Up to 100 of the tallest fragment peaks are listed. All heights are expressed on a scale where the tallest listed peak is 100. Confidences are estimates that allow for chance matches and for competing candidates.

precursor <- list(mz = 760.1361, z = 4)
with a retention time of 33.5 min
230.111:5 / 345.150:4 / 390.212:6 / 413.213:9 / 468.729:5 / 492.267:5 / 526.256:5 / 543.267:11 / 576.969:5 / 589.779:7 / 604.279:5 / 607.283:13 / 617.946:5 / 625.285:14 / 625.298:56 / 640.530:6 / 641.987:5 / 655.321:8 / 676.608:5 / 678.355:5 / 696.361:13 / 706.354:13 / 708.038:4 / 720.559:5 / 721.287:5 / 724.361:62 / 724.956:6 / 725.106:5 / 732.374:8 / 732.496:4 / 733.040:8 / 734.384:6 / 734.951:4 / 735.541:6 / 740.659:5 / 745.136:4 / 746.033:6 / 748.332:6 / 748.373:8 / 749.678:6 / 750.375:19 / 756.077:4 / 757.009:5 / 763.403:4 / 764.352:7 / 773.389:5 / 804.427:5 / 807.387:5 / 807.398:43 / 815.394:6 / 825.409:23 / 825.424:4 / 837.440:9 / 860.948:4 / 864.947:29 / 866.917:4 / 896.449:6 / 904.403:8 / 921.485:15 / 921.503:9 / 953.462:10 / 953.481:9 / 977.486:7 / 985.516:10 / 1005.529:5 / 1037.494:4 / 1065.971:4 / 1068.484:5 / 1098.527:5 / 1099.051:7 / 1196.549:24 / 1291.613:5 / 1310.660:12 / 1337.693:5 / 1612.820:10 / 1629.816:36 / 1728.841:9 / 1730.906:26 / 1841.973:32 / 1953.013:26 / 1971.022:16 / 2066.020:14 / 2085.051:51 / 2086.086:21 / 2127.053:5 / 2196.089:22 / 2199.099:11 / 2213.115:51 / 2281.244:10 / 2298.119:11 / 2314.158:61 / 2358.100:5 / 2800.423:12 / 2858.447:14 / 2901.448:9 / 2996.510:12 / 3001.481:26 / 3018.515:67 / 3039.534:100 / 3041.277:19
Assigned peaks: 837.440 = y_8+, 1337.693 = y_12+, 1629.816 = y_14+, 815.394 = y_14++, 864.947 = y_15++, 576.969 = y_15+++, 1841.973 = y_16+, 921.485 = y_16++, 985.516 = y_17++, 2085.051 = y_18+, 2213.115 = y_19+, 2314.158 = y_20+, 625.298 = b_6+, 724.361 = b_7+, 825.409 = b_8+, 413.213 = b_8++, 953.462 = b_9+, 1068.484 = b_10+, 1196.549 = b_11+, 655.321 = b_12++, 1953.013 = y_17-NH3+, 2196.089 = y_19-NH3+, 1098.527 = y_19-NH3++, 607.283 = b_6-H2O+, 706.354 = b_7-H2O+, 807.398 = b_8-H2O+, 468.729 = b_9-NH3++, 589.779 = b_11-H2O++, 1291.613 = b_12-H2O+, 230.111 = TQ internal
Leading candidate: HTLGTDVTQDQLVYEEKDKSNYIGVGK - very likely
PTMs: none
Chemical formula: C132H209N35O47
Share of listed intensity explained: 47%
Bond coverage: 10 of 26
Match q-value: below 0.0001
Protein match: Proline-specific endopeptidase (D1632_13865, A0A3M7LB47)
Residues: 229-255
Protein's organism: Chryseobacterium nematophagum
Measured neutral mass: 3036.515 Da
Order not fixed by the main ion series: H1-D6, Y14-E15, E16-K19, S20-K27

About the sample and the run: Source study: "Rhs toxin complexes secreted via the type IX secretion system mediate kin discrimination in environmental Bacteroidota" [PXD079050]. Species sampled: Chryseobacterium nematophagum. Enzyme used for proteolysis: trypsin. MS used: timsTOF HT.